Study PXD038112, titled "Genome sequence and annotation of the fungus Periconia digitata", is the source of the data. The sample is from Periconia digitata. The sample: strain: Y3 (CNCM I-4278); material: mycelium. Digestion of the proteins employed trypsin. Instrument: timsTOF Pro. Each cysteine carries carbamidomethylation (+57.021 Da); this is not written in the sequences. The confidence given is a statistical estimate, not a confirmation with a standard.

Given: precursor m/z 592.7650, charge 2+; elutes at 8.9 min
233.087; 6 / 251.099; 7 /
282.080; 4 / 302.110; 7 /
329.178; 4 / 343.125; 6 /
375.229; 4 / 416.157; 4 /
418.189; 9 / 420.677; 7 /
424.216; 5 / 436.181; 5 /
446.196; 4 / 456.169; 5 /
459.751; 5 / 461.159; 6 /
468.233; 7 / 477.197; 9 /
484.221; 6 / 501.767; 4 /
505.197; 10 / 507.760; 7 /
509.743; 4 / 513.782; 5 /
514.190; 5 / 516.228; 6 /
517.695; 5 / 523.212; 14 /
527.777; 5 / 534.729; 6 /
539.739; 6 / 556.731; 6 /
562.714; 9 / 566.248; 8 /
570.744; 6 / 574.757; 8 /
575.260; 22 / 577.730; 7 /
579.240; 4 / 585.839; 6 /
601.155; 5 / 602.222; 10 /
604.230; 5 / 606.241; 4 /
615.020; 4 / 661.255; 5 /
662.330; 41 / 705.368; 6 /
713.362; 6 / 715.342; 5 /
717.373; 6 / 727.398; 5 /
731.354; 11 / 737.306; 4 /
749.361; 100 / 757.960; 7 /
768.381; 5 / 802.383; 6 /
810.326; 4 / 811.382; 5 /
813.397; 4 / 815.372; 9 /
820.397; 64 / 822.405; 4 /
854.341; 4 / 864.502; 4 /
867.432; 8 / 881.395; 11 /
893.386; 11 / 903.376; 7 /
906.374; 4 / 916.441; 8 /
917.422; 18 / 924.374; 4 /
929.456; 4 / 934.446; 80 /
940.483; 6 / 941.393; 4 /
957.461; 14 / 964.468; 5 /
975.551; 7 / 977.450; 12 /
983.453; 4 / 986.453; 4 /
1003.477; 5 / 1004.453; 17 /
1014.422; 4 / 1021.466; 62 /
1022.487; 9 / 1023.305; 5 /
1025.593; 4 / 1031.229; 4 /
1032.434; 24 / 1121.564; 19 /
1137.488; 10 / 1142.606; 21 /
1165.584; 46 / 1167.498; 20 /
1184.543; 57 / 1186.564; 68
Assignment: YSNASTADVEK - 99%
PTMs: none
Mass error: -17.1 ppm
Matched intensity: 44%
Source protein: Multifunctional fusion protein (PDIGIT_LOCUS550, A0A9W4XD73)
Location: 107-117
Protein's organism: Periconia digitata
Precursor neutral mass: 1183.515 Da
Peak assignments:
375.229: y3
662.330: y6
749.361: y7
820.397: y8
934.446: y9
1021.466: y10
251.099: b2
436.181: b4
523.212: b5
810.326: b8
731.354: y7-H2O
802.383: y8-H2O
916.441: y9-H2O
917.422: y9-NH3
1003.477: y10-H2O
1004.453: y10-NH3
233.087: b2-H2O
505.197: b5-H2O
606.241: b6-H2O
1184.543: parent